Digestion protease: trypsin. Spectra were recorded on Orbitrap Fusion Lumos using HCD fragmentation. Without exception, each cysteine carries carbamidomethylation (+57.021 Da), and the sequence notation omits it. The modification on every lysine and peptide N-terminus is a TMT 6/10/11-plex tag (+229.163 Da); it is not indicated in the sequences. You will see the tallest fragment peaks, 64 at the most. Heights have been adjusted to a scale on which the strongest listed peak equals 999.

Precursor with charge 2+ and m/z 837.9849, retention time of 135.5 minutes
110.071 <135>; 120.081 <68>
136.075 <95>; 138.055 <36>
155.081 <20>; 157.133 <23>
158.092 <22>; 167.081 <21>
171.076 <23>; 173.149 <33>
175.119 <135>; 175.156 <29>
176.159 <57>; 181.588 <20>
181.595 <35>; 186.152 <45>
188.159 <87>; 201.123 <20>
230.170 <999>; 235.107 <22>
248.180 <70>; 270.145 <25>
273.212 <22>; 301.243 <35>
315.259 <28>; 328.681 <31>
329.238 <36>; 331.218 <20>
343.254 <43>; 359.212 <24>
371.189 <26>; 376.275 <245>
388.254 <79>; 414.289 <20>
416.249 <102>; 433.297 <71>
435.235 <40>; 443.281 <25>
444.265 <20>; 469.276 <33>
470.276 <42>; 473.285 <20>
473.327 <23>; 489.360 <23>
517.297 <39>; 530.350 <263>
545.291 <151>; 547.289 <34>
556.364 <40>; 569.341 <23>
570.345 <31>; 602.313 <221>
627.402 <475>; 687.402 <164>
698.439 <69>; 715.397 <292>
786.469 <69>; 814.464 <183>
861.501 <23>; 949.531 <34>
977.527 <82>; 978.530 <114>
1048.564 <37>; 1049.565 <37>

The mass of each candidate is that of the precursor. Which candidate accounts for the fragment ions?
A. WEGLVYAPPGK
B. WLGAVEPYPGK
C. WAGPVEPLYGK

Option A, WEGLVYAPPGK. Looking at matched b and y ions, we get 13 for A, 4 for B and 3 for C.

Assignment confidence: very high, 99%
What each peak is:
- Y immonium, 136.075
- int PG, 155.081
- tag ion, 230.170
- int YA, 235.107
- y1, 376.275
- a1, 388.254
- b1, 416.249
- y2, 433.297
- a2, 517.297
- y3, 530.350
- b2, 545.291
- b3, 602.313
- y4, 627.402
- a4, 687.402
- y5, 698.439
- b4, 715.397
- a5, 786.469
- b5, 814.464
- y6, 861.501
- a6, 949.531
- b6, 977.527
- b7, 1048.564
- b7 isotope, 1049.565